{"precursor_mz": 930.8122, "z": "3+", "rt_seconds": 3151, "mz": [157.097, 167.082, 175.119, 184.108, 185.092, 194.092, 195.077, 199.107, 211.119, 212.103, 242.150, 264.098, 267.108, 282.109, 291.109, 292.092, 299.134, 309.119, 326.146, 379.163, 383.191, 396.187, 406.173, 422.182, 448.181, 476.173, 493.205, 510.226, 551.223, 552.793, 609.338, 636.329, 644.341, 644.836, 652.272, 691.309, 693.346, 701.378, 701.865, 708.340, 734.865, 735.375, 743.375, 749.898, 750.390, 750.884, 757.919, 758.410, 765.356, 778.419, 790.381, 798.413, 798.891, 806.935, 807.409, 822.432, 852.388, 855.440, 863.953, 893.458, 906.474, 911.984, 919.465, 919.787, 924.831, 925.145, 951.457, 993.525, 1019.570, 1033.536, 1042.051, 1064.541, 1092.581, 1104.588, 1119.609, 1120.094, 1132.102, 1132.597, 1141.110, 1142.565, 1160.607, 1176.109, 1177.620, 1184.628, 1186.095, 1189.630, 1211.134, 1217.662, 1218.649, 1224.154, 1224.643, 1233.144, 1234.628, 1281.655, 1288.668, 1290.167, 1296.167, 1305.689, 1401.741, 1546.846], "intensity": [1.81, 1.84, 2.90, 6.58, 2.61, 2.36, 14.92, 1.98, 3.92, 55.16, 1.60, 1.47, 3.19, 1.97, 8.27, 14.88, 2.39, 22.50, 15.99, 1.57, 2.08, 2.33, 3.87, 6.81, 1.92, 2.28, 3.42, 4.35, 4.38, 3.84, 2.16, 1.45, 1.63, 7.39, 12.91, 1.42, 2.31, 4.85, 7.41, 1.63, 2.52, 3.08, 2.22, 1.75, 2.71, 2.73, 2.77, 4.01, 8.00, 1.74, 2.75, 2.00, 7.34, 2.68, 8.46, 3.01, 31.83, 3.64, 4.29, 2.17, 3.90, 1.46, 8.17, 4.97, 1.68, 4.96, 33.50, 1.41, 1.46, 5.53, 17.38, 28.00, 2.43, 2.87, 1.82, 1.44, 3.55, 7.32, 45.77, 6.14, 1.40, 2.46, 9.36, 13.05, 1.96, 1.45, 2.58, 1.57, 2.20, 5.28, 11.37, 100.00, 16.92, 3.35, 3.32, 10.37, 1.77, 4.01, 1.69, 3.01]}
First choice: NPNPSPTPPRADLQQIIVSLTESC[Carbamidomethyl]R 99%
Precursor error: +0.6 ppm
Explained intensity: 78%
Backbone bonds with an ion: 17 of 24
Neutral mass: 2789.415 Da
Assignments:
157.10	PS-CO internal
167.08	PS-H2O internal
175.12	y1
184.11	a2
185.09	PS internal
194.09	b2-H2O
195.08	b2-NH3
199.11	PT internal
212.10	b2
242.15	LQ internal
267.11	y4-H2O^2
299.13	NPS internal
309.12	b3-NH3
326.15	b3
383.19	PSPT internal
396.19	PNPS internal
406.17	b4-NH3
422.18	y3
493.21	b5-NH3
510.23	b5
551.22	y4
644.34	y11-H2O^2
644.84	y11-NH3^2
652.27	y5
691.31	b7-NH3
734.87	b14-NH3^2
743.38	b14^2
765.36	y6
798.89	b15-NH3^2
807.41	b15^2
822.43	y14-H2O^2
852.39	y7
855.44	b16-NH3^2
863.95	b16^2
911.98	b17-NH3^2
925.15	p-NH3^3
951.46	y8
993.53	y17^2
1033.54	y18-NH3^2
1042.05	y18^2
1064.54	y9
1092.58	y19^2
1132.10	y20-H2O^2
1132.60	y20-NH3^2
1141.11	y20^2
1160.61	y10-NH3
1177.62	y10
1184.63	y21^2
1224.64	y22-NH3^2
1233.14	y22^2
1281.66	y23-NH3^2
1288.67	y11-NH3
1290.17	y23^2
1305.69	y11

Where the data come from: Fragmentation was done with HCD. These are synthetic peptides, not a digest.